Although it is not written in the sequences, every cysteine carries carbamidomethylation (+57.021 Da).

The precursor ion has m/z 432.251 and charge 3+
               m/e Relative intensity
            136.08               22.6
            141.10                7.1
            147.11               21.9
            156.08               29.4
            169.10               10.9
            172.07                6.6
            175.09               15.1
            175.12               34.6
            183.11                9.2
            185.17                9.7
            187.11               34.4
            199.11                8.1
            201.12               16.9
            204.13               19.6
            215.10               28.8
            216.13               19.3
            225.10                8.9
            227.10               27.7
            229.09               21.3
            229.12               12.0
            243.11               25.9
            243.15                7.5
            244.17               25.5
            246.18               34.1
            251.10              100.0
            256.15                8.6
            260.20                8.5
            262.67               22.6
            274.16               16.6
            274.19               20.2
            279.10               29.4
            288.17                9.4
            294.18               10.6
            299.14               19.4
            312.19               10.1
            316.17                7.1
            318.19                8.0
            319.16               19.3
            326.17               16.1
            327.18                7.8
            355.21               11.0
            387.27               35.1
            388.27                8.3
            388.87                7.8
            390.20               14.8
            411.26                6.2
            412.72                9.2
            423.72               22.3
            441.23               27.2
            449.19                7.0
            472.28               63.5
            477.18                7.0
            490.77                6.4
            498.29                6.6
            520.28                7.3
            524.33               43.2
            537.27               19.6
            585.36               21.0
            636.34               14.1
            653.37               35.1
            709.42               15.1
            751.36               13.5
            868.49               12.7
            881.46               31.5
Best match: VDVISKPTLVSH, 75%
Matched peaks: y1 156.08 | a2 187.11 | b2 215.10 | y2-H2O 225.10 | y2 243.11 | y6++ 327.18 | y6 653.37 | y8 868.49

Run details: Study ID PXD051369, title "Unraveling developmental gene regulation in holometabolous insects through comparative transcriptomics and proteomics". Taxonomy: Bombyx mori. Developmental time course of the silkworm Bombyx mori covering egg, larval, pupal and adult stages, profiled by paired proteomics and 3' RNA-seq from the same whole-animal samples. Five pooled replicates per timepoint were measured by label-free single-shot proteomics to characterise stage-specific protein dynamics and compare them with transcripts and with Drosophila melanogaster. The sample: material: whole animal; time: pupa, day 3 post-pupation; stage: pupa. Proteins were proteolysed with trypsin. Instrument = Orbitrap Exploris 480; fragmentation = HCD.